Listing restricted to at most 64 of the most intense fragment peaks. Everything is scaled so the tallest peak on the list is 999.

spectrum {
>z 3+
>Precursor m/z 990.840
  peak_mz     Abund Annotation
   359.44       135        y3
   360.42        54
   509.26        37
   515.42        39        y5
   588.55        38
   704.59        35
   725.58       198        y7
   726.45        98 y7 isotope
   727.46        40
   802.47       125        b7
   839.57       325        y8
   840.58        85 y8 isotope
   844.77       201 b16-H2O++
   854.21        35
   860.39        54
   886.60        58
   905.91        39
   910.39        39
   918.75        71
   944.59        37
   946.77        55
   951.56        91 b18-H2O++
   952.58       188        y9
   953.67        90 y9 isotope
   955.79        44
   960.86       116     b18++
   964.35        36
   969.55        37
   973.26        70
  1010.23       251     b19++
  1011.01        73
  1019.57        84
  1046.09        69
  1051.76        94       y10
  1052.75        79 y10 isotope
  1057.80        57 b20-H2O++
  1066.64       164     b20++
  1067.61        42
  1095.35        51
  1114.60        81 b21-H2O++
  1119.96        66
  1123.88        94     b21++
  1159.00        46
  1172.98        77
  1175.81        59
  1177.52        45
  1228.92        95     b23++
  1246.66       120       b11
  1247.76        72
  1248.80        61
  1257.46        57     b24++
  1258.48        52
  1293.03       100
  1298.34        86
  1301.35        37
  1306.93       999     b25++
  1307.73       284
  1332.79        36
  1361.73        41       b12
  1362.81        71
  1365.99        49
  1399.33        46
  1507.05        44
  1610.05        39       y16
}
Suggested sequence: ISPIEDM(+15.99)PYLADGSTVDVVLNPLGVPSR (confidence 90%)
Chemical formula: C131H212N32O44S
Monoisotopic mass: 2969.5056 Da
Bond coverage: 10 of 27
Measured neutral mass: 2969.498 Da
Residues the ladder does not order: I1-M7, P8-A11, G13-V18, P22-L23, P26-R28

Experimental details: Species in the dataset: Bathymodiolus thermophilus and Bathymodiolus azoricus. Sample conditions: material: gill tissue. Digestion: trypsin. Fragment masses are of low resolution, good to about 0.5 m/z.